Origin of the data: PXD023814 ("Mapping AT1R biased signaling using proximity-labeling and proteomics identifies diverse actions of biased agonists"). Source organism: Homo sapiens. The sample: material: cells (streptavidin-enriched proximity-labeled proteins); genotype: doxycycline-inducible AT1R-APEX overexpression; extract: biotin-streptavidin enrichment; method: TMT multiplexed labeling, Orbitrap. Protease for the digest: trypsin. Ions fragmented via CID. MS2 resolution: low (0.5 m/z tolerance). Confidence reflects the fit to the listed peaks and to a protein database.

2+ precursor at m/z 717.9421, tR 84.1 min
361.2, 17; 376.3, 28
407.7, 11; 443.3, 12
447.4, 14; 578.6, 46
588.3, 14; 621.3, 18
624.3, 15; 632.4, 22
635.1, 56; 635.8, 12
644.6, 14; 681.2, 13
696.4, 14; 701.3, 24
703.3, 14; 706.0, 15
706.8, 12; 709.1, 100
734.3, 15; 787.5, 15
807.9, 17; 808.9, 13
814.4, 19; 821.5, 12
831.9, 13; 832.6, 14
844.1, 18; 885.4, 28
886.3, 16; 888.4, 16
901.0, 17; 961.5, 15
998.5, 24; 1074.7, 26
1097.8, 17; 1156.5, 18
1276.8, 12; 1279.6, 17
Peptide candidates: {"[+229.1629]-MLNILALVYR": "very strong, 99%"}
Formula: C64[13C]4H116N15[15N]O15S | Theoretical neutral mass: 1433.8631 Da | Mass error: +4.5 ppm | Share of listed intensity explained: 41% | Residues whose order the peaks leave open: Y9-R10
Matched peaks: 621.3 [y5]; 734.3 [y6 +L]; 961.5 [y8 +NI]; 1074.7 [y9 +L]; 361.2 [b1 +[+229.1629]-M]; 588.3 [b3 +LN]; 701.3 [b4 +I]; 814.4 [b5 +L]; 885.4 [b6 +A]; 998.5 [b7 +L]; 1097.8 [b8 +V]; 709.1 [prec-H2O++]; 886.3 [b6 isotope]